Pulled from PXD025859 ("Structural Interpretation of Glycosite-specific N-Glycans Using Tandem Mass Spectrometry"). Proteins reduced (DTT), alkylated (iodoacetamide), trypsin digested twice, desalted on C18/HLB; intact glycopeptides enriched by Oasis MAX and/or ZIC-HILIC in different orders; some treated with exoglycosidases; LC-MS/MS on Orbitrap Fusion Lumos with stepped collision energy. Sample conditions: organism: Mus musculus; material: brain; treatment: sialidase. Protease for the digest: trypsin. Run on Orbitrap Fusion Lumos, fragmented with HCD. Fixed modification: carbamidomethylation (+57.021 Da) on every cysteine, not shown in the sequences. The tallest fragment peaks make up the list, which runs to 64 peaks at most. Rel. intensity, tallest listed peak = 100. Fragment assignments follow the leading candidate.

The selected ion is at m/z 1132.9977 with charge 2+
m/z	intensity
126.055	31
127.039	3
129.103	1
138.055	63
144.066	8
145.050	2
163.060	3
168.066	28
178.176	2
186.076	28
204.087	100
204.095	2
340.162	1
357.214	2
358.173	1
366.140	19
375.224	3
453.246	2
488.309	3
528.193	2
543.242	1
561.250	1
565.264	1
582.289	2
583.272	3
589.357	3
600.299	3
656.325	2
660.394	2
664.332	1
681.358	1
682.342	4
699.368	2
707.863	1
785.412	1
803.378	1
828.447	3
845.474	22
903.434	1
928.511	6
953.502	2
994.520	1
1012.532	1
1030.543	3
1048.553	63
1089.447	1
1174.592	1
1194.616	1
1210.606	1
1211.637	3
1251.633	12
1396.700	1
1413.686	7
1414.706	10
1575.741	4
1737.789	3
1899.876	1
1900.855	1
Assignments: {"y3 +EVK": 375.224, "y4 +I": 488.309, "y5 +T": 589.357, "y6 +A": 660.394, "b4": 358.173, "b6 +IE": 600.299, "b7 +V": 699.368, "y1-H2O": 129.103, "y3-H2O": 357.214, "b4-H2O": 340.162, "b5-H2O": 453.246, "b6-H2O": 582.289, "b6-NH3": 583.272, "b7-H2O": 681.358, "b7-NH3": 682.342, "oxonium HexNAc fragment": 138.055, "oxonium HexNAc fragment": 144.066, "oxonium HexNAc-2H2O": 168.066, "oxonium HexNAc-H2O": 186.076, "oxonium HexNAc": 204.087, "oxonium HexHexNAc": 366.140, "oxonium Hex2HexNAc": 528.193, "Y0": 845.474, "Y1": 1048.553, "Y2": 1251.633, "Y3": 1413.686, "Y4": 1575.741, "Y5": 1737.789}
ID: ANATIEVK carrying about 1420 Da of N-glycan of unsettled composition
Reliability: 90%
Precursor neutral mass: 2263.981 Da